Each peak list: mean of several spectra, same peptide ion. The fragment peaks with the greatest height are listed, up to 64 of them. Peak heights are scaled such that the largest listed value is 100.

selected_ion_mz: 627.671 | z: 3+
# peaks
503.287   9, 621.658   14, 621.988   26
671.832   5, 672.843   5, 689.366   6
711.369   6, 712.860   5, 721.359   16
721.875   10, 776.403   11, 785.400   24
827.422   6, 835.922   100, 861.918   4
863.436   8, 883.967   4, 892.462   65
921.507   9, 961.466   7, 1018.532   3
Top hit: PLTQVRPEPSSWQLSR (99%)
Mods: none
Explained intensity: 91%
Backbone bonds with an ion: 10 of 15
Order taken from the database: R6-E8, Q13-R16
Peak identities: 503.29 is y4, 621.66 is precursor-18^3, 621.99 is precursor-17^3, 671.83 is y11^2, 689.37 is y5, 712.86 is y12-17^2, 721.36 is y12^2, 776.40 is y6, 785.40 is y13^2, 827.42 is y14-17^2, 835.92 is y14^2, 863.44 is y7, 883.97 is y15-17^2, 892.46 is y15^2, 921.51 is b8, 1018.53 is b9

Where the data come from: This sample is of Zea mays origin. Fragmentation by CID.